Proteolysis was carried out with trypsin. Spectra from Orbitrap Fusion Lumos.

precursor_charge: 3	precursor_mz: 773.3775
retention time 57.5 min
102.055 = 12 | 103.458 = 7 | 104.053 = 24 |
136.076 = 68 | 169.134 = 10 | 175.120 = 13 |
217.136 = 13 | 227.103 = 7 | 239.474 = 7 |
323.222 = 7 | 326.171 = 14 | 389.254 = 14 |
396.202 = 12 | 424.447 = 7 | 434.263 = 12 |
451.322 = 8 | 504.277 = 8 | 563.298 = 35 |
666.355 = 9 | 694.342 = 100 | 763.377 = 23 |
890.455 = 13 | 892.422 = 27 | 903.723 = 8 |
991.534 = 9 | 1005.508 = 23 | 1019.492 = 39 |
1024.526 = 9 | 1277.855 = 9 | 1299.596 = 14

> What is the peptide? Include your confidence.
1. [TMTpro]-EEMPVEYMLEMQDITR (prob. 99%)

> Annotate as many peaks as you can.
102.055 -> imm. E, 104.053 -> imm. M, 136.076 -> imm. Y, 175.120 -> y1, 326.171 -> PVE internal, 389.254 -> y3, 434.263 -> b1, 504.277 -> y4, 563.298 -> b2, 666.355 -> a3, 694.342 -> b3, 763.377 -> y6, 890.455 -> b5, 892.422 -> y7, 1005.508 -> y8, 1019.492 -> b6, 1299.596 -> y10

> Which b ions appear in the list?
b1, b2, b3, b5 and b6.

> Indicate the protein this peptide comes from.
Beta-hexosaminidase subunit alpha (Hexa, P29416), residues 393 to 408.

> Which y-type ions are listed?
y1, y3, y4, y6, y7, y8 and y10.

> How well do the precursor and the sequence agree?
Calculation gives m/z 773.3728, hence an error of +6.1 ppm.